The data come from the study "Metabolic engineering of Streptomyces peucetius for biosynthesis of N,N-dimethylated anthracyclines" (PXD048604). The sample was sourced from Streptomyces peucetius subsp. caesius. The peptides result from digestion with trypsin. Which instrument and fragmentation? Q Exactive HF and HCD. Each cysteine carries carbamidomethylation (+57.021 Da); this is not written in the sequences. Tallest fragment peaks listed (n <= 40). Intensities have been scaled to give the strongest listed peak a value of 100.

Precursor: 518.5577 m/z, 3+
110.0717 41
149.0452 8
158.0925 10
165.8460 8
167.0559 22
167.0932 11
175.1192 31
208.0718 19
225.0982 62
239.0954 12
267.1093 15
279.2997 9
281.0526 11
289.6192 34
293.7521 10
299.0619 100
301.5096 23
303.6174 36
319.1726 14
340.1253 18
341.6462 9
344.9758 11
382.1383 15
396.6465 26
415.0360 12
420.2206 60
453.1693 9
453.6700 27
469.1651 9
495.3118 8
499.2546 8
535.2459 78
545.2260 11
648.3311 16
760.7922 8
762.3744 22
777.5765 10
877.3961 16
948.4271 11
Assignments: 175.1192 y1 | 319.1726 y3 | 420.2206 y4 | 535.2459 y5 | 648.3311 y6 | 762.3744 y7 | 877.3961 y8 | 225.0982 b2 | 340.1253 b3 | 469.1651 b4 | 303.6174 b5²⁺ | 396.6465 b7²⁺ | 453.6700 b8²⁺ | 158.0925 y1-NH3 | 267.1093 int EH | 382.1383 int HDE | 453.1693 int DEHA | 110.0717 Imm-H
Proposed sequence: SHDEHADNLDTSGR
ID confidence: confident
PTMs: none; Chemical formula: C60H92N22O27; Share of listed intensity explained: 59%; Observed mass: 1552.651 Da; Order not fixed by the main ion series: S1-H2, S12-G13